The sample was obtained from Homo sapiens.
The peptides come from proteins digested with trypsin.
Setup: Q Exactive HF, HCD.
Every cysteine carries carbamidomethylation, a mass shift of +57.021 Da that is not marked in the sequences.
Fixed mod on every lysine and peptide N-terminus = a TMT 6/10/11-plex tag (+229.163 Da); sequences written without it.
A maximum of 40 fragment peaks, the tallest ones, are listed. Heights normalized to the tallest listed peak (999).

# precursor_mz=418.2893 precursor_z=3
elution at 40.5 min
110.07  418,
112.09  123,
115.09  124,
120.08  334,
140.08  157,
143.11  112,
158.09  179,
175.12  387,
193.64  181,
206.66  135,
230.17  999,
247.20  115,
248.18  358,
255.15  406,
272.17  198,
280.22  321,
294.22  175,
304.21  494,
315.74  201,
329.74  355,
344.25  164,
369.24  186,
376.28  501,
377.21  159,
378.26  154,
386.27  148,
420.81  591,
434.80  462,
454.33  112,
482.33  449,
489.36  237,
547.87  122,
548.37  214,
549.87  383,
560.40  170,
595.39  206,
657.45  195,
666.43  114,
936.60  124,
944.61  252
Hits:
- KAPLLPR (very strong)
Chemical formula: C53[13C]8H107N13[15N]2O12; Calculated monoisotopic mass: 1251.8433 Da; Intensity explained: 35%; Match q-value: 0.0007; Order not fixed by the main ion series: none
Peaks accounted for: imm. R-NH3 at 112.09 | y1-NH3+ at 158.09 | y1+ at 175.12 | cleaved tag at 230.17 | y2-NH3+ at 255.15 | y2+ at 272.17 | b1++ at 294.22 | b2++ at 329.74 | b3++ at 378.26 | b4++ at 434.80 | y5+ at 595.39 | y6+ at 666.43